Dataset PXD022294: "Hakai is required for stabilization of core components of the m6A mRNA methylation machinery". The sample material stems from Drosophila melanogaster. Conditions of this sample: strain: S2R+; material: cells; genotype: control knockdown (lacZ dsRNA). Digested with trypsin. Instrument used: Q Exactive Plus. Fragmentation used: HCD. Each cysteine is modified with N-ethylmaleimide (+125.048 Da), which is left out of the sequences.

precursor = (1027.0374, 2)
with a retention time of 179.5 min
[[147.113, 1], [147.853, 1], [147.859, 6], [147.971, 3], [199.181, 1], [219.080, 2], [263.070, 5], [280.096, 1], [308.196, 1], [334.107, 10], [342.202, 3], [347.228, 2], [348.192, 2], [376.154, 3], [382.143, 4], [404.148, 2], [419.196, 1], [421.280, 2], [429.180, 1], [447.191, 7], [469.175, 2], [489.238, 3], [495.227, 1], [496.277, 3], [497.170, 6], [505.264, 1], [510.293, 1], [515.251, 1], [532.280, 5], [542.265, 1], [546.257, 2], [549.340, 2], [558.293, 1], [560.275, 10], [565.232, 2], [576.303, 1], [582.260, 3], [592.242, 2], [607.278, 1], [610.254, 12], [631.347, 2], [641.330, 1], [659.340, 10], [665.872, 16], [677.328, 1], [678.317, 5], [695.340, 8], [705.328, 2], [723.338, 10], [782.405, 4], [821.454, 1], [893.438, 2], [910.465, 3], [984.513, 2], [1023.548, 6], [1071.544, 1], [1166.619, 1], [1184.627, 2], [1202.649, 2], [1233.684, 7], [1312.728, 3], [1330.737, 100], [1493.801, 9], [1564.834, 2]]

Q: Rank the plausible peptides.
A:
#1 LLDM[Oxidation]AYPPIIQSGGAYSLK, probability 0.99

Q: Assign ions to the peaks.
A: 147.113 (y1), 199.181 (a2), 219.080 (M[Oxidation]A internal), 263.070 (DM[Oxidation] internal), 308.196 (PPI internal), 334.107 (DM[Oxidation]A internal), 342.202 (b3), 347.228 (y3), 376.154 (LDM[Oxidation] internal), 382.143 (M[Oxidation]AY internal), 421.280 (PPII internal), 447.191 (LDM[Oxidation]A internal), 489.238 (b4), 496.277 (b5-CH4SO), 497.170 (DM[Oxidation]AY internal), 510.293 (y4), 532.280 (a5), 542.265 (b5-H2O), 549.340 (PPIIQ internal), 560.275 (b5), 659.340 (b6-CH4SO), 665.872 (y13++), 695.340 (a6), 705.328 (b6-H2O), 723.338 (b6), 782.405 (y8), 893.438 (y9-NH3), 910.465 (y9), 1023.548 (y10), 1233.684 (y12), 1312.728 (y13-H2O), 1330.737 (y13), 1493.801 (y14), 1564.834 (y15)

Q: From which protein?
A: FACT complex subunit spt16 (dre4, Q8IRG6), residues 239 to 257.

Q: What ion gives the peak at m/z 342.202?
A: Assignment for m/z 342.202: b3, i.e. the first 3 residues (LLD), charge 1+.